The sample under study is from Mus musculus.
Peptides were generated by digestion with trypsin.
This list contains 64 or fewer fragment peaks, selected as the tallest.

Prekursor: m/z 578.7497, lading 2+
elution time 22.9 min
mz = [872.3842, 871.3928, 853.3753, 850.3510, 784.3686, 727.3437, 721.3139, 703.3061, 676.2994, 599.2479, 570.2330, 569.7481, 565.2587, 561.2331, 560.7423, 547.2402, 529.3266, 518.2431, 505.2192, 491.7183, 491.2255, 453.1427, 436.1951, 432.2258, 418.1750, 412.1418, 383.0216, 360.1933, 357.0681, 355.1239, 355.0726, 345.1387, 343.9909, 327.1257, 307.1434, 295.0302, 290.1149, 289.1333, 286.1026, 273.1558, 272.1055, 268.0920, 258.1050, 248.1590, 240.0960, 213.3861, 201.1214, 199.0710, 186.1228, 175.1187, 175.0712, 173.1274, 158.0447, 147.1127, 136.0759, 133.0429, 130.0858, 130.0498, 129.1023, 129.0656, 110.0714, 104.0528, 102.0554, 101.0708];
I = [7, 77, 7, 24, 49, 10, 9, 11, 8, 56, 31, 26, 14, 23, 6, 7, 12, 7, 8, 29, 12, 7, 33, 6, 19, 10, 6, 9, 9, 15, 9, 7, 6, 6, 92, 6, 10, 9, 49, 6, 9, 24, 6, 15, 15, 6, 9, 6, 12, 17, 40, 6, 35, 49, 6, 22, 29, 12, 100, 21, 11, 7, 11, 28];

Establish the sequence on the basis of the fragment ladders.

The precursor at m/z 578.7497, charge 2+, has a neutral mass of 1155.485 Da.

Stepping through the y ions from the C-terminus, beginning from water plus a proton (19.018):
y1 147.1127: +128.0949 = K
y2 307.1434: +160.0307 = C(+57.02)
y4 599.2479: +292.1045 = a gap (could be E + Y, in either order)
y5 727.3437: +128.0958 = K
y6 784.3686: +57.0249 = G
y7 871.3928: +87.0242 = S
Gap between the last y ion and the whole peptide (MH+): 285.10 = residues not identified by this step

b ions in order from the N-terminus, measured from a proton (1.007):
b1 158.0447: +157.0374 = E with the terminal +27.99
b2 286.1026: +128.0579 = Q
b 721.3139: +435.2113 = residues not identified by this step
b 850.3510: +129.0371 = E
End of the b ladder to MH+ - H2O: 288.13 = a gap (could be C(+57.02) + K, in either order)

Given the precursor mass, the b ion at 721.3139 and the y ion at 599.2479 break bonds that are 163.06 apart: Y

The spectrum is assigned to (fo)-EQSGKYEC(cam)K, calculated mass 1155.487 Da.

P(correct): 0.90
Peak identities:
Imm-Q 101.0708
Imm-E 102.0554
y1-H2O 129.1023
a1 130.0498
y1-NH3 130.0858
Imm-C(cam) 133.0429
Imm-Y 136.0759
y1 147.1127
b1 158.0447
internal GK 186.1228
a2 258.1050
b2-H2O 268.0920
internal SGK 273.1558
b2 286.1026
y2-H2O 289.1333
y2-NH3 290.1149
y2 307.1434
a3 345.1387
b3-H2O 355.1239
b4-H2O 412.1418
y3-H2O 418.1750
internal YEC(cam) 453.1427
y8-H2O++ 491.2255
y8-NH3++ 491.7183
parent-H2O++ 569.7481
parent-NH3++ 570.2330
y4 599.2479
b6-H2O 703.3061
b6 721.3139
y5 727.3437
y6 784.3686
b7 850.3510
y7 871.3928